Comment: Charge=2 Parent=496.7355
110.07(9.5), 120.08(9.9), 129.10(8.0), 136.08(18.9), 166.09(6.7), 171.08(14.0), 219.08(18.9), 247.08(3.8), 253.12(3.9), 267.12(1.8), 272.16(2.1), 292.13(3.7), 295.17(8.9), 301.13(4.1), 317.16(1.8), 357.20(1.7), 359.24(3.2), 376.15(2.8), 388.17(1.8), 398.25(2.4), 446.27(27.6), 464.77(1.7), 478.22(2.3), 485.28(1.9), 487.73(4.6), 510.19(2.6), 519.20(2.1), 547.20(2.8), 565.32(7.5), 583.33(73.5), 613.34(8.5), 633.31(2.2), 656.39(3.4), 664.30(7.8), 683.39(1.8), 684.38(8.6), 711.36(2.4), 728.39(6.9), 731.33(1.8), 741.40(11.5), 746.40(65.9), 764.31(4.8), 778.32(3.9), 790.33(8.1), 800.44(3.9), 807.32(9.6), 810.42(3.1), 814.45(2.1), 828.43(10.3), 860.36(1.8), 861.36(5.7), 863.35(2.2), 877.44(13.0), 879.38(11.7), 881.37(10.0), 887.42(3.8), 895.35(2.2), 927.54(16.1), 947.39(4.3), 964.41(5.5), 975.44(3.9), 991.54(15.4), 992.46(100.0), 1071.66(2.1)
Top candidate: DMYHSRAL, 0.99
Calculated mass: 991.4546 Da
Share of listed intensity explained: 61%
Backbone bonds with an ion: 7 of 7
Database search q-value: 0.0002
From protein: Cystatin-C (CST3, P01034)
Position in protein: 66-73
Taxon: Homo sapiens
Neutral mass: 991.456 Da
Ion assignments:
m/z 110.07: immonium H
m/z 136.08: immonium Y
m/z 219.08: a2
m/z 247.08: b2
m/z 301.13: int(YH)
m/z 359.24: y3
m/z 446.27: y4
m/z 487.73: p-18^2
m/z 519.20: a4
m/z 547.20: b4
m/z 565.32: y5-18
m/z 583.33: y5
m/z 728.39: y6-18
m/z 746.40: y6
m/z 790.33: b6
m/z 861.36: b7
m/z 877.44: y7
m/z 992.46: p
Another precursor seems to contribute: RQLSQAGSF (2+, m/z 497.26): y1 166.09, y2 253.12, b3 398.25, b4 485.28, b5 613.34, b6 684.38, b7 741.40, b8 828.43

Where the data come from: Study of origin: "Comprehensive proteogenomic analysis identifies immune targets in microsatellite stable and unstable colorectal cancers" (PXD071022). The material is from Homo sapiens. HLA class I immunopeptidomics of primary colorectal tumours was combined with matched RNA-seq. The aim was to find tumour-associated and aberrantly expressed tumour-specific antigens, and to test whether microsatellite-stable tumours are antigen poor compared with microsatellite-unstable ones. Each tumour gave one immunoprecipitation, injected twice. Recorded for this sample: material: primary tumor tissue (colon); clinical group: colorectal adenocarcinoma; extract: HLA class I peptides (W6/32 immunoprecipitation). Undigested sample; no protease applied. MS/MS acquired on Orbitrap Ascend.